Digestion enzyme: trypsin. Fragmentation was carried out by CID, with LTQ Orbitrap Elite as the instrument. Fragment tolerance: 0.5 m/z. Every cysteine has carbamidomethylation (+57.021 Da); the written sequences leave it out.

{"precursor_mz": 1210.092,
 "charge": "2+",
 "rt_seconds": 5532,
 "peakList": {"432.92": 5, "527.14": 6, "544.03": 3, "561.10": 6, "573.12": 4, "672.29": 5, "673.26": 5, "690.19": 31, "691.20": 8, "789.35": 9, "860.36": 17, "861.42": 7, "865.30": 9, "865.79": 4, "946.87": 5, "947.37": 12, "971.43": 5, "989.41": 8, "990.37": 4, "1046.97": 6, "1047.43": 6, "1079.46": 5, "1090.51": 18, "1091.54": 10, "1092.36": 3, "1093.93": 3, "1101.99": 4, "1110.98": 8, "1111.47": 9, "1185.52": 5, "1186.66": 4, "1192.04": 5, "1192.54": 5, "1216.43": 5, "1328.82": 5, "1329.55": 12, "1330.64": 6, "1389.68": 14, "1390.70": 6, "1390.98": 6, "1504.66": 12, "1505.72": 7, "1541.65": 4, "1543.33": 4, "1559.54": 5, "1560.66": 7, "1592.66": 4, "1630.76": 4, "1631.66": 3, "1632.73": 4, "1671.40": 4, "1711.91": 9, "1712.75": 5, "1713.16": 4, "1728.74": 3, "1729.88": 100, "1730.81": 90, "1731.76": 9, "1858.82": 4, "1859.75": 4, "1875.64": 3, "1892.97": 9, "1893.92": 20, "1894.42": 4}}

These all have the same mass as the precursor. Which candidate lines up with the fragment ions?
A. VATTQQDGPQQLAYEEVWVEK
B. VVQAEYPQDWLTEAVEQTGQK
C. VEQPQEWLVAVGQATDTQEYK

Answer: B
Compare the matched b and y ions: 4 for A, 22 for B and 0 for C.

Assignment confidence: 99%
Marked peaks:
561.10 → y5
789.35 → y7
860.36 → y8
989.41 → y9
1090.51 → y10
1389.68 → y12
1504.66 → y13
1632.73 → y14
1729.88 → y15
865.30 → y15++
1892.97 → y16
947.37 → y16++
1046.97 → y18++
1111.47 → y19++
527.14 → b5
1216.43 → b10
1329.55 → b11
1559.54 → b13
1630.76 → b14
1858.82 → b16
971.43 → y9-H2O
1185.52 → y11-H2O
1101.99 → y19-H2O++
1541.65 → b13-H2O
690.19 → y6 or b6
1711.91 → b15-H2O or y15-H2O
861.42 → y8 iso1
990.37 → y9 iso1
1091.54 → y10 iso1
1186.66 → y11-H2O iso1
1330.64 → b11 iso1
1390.70 → y12 iso1
1505.72 → y13 iso1
1631.66 → b14 iso1
1730.81 → y15 iso1
1859.75 → b16 iso1